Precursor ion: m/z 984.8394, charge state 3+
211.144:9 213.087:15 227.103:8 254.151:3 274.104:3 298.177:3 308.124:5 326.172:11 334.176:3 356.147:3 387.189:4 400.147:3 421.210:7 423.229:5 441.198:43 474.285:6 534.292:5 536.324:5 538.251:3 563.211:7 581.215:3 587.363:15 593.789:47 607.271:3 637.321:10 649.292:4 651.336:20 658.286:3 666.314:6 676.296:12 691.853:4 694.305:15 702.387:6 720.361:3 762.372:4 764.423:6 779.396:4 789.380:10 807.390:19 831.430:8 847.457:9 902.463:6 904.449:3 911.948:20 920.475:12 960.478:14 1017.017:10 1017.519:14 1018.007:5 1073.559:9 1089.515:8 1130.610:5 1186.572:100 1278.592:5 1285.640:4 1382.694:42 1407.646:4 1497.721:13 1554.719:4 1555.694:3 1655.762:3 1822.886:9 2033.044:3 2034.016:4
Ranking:
  LSADSGYIIPLPDIDPVPEEEDLGK(+114.04)R, secure, 99%
PTMs: a diglycine remnant of ubiquitin on K25 | Molecular formula: C130H206N32O46 | Calculated mass: 2951.4764 Da | Intensity explained: 84% | Bonds covered: 15 of 25 | Protein: Platelet-derived growth factor receptor alpha (PDGFRA, P16234) | Precursor neutral mass: 2951.496 Da | Residues the ladder does not order: L1-D4, S5-Y7, P12-I14, L23-R26
Labelled peaks:
m/z 211.144: internal-IP
m/z 213.087: internal-PD
m/z 227.103: internal-PE
m/z 254.151: b3-H2O
m/z 274.104: internal-SAD
m/z 308.124: internal-SGY
m/z 326.172: internal-LPD
m/z 334.176: internal-GYI
m/z 356.147: internal-PEE
m/z 387.189: b4
m/z 421.210: internal-SGYI
m/z 441.198: internal-PDID
m/z 538.251: internal-PDIDP
m/z 587.363: y4
m/z 593.789: y9++
m/z 637.321: internal-PDIDPV
m/z 651.336: internal-PLPDID
m/z 666.314: a7
m/z 676.296: b7-H2O
m/z 691.853: y11++
m/z 694.305: b7
m/z 702.387: y5
m/z 779.396: a8
m/z 789.380: b8-H2O
m/z 807.390: b8
m/z 831.430: y6
m/z 902.463: b9-H2O
m/z 911.948: y15++
m/z 920.475: b9
m/z 960.478: y7
m/z 1017.017: y17++
m/z 1017.519: b10
m/z 1073.559: y18++
m/z 1089.515: y8
m/z 1130.610: b11
m/z 1186.572: y9
m/z 1285.640: y10
m/z 1382.694: y11
m/z 1497.721: y12
m/z 1822.886: y15

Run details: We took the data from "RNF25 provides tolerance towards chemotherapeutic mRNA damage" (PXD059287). Organism: Homo sapiens. Experimental condition: strain: HAP1; material: cells; dose: 5 µM; time: 4 hours; extract: diGly (ubiquitin remnant) peptide enrichment. Digest: trypsin. MS/MS on Q Exactive Plus, fragmentation by HCD.